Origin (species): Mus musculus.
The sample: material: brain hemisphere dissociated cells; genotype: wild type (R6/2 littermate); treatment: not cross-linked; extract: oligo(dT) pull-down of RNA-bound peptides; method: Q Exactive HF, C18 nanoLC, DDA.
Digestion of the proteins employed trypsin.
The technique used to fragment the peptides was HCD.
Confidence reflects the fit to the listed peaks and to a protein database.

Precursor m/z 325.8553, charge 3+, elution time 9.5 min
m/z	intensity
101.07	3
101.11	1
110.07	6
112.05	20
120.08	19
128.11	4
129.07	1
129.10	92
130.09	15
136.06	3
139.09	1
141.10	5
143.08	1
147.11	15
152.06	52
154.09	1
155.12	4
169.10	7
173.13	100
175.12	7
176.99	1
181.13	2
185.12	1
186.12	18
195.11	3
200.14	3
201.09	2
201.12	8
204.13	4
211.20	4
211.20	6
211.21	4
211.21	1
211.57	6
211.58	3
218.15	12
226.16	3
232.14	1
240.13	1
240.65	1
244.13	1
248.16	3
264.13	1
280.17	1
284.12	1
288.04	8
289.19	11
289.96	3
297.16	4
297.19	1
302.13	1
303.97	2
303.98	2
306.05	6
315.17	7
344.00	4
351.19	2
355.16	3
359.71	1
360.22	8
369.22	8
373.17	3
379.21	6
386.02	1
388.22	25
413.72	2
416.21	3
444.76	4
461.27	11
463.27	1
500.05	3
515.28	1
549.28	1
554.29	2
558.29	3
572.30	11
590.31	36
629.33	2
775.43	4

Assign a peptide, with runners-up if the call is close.
SLGKETAAAK - 99%

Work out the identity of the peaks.
  147.11 y1 +K
  218.15 y2 +A
  289.19 y3 +A
  360.22 y4 +A
  461.27 y5 +T
  590.31 y6 +E
  359.71 y7^2+ +K
  775.43 y8 +G
  388.22 y8^2+
  444.76 y9^2+ +L
  201.12 b2 +SL
  515.28 b5 +GKE
  129.10 y1-H2O
  130.09 y1-NH3
  200.14 y2-H2O
  572.30 y6-H2O
  351.19 y7-NH3^2+
  379.21 y8-H2O^2+
  240.13 b3-H2O
  173.13 a2
  143.08 internal AA
  186.12 internal GK
  244.13 internal TAA
  284.12 internal ETA-H2O
  297.16 internal GKE-H2O
  302.13 internal ETA
  315.17 internal GKE
  373.17 internal ETAA
  416.21 internal GKET
  101.11 immonium K

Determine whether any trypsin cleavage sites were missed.
The missed-cleavage count is 1, with no cut after K4.

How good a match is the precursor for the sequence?
Calc. m/z 325.8538, error +4.5 ppm.